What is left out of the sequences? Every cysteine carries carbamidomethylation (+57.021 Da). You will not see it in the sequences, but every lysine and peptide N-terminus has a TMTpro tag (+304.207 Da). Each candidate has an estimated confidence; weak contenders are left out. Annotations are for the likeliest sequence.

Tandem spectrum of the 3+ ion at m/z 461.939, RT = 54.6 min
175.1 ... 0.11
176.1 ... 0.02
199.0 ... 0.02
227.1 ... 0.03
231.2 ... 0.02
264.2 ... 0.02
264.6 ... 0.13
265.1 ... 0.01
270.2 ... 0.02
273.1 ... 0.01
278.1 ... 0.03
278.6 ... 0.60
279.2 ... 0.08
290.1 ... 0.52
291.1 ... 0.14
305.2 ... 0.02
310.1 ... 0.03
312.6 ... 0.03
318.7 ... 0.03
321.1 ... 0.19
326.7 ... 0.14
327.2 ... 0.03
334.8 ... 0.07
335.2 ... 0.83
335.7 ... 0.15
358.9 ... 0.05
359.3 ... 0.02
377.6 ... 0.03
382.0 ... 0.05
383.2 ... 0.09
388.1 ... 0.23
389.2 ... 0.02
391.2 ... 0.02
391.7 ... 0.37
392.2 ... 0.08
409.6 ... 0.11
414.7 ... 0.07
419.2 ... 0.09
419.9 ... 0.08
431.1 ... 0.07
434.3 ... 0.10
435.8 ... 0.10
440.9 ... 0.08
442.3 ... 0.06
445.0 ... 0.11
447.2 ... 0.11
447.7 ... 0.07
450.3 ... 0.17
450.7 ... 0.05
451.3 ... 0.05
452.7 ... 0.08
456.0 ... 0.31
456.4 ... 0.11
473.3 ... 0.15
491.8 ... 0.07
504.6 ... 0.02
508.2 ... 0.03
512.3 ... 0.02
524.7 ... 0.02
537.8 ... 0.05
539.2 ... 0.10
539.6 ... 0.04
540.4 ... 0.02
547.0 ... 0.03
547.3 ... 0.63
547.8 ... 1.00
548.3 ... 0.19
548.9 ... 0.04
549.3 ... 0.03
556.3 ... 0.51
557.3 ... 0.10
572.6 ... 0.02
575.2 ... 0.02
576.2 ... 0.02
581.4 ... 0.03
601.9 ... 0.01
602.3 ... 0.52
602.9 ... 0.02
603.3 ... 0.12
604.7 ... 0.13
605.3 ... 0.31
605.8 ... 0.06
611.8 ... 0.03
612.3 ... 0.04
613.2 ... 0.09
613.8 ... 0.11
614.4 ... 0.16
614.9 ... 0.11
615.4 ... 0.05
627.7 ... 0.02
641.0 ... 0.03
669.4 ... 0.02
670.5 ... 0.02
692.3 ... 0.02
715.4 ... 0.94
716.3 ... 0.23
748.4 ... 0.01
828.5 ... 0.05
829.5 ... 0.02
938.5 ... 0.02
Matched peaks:
- y6, 715.4
- b3 2+, 335.2
- b2 2+, 278.6
- y5, 602.3
- b2, 556.3
- b4 2+, 391.7
- b8 2+, 605.3
- y6 isotope, 716.3
- y4, 473.3
- y1, 175.1
- b2 isotope, 557.3
- b1, 419.2
- b6 2+, 491.8
- y7, 828.5
- a1, 391.2
- b3, 669.4
- y7 isotope, 829.5
Hits:
  NHLLEANLR, 0.99
Modified residues: only the fixed ones
Intensity explained: 40%
Bonds covered: 7 of 8
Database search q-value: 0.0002
Source protein: RNA polymerase sigma factor SigA (sigA, A0A291QGY4)
Taxon: Streptomyces formicae
Neutral mass: 1382.795 Da
Residues the ladder does not order: N7-L8

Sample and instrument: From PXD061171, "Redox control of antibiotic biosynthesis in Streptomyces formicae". The sample under study is from Streptomyces formicae. The sample: material: whole-cell biomass; medium: SFM agar; time: 5 days growth. The digest was prepared with trypsin. Spectra were recorded on Orbitrap Eclipse using CID fragmentation. MS2 resolution: low (0.5 m/z tolerance).